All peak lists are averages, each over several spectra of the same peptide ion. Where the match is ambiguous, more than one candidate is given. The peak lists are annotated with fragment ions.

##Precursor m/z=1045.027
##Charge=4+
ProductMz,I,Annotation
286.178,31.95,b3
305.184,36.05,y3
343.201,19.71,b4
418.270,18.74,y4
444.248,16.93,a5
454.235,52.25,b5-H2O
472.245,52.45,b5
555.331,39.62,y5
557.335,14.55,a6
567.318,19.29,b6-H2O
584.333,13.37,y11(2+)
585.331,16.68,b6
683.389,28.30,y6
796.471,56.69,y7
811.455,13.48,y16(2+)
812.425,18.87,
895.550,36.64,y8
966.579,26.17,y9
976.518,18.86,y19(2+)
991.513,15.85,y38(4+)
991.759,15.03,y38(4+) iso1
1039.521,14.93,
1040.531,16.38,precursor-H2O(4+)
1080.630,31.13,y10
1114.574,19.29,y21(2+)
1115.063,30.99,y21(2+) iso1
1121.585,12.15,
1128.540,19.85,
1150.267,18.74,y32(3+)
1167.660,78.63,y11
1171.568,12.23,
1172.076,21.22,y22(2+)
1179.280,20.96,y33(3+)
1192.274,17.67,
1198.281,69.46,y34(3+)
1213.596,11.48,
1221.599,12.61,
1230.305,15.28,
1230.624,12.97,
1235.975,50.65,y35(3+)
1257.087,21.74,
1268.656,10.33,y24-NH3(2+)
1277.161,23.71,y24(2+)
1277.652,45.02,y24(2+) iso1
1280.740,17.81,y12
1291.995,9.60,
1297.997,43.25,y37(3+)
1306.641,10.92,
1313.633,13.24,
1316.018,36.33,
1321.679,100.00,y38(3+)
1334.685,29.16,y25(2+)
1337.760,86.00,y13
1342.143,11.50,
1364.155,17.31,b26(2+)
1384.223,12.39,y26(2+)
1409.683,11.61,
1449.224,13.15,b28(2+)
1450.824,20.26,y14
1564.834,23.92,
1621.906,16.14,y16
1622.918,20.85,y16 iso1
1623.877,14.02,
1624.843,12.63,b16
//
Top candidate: TIAGEIGSSTMPHKVN[Deamidated]PIDFENSEGNLGLSNAVLQHLASK (0.50) or TIAGEIGSSTMPHKVNPIDFEN[Deamidated]SEGNLGLSNAVLQHLASK (0.25) or TIAGEIGSSTMPHKVNPIDFENSEGN[Deamidated]LGLSNAVLQHLASK (0.20)
The site of the modification is ambiguous.
Source protein: Adenylosuccinate lyase (purB, P0AB89)
Location: 288-327

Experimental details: The specimen is from Escherichia coli. Fragmented using HCD.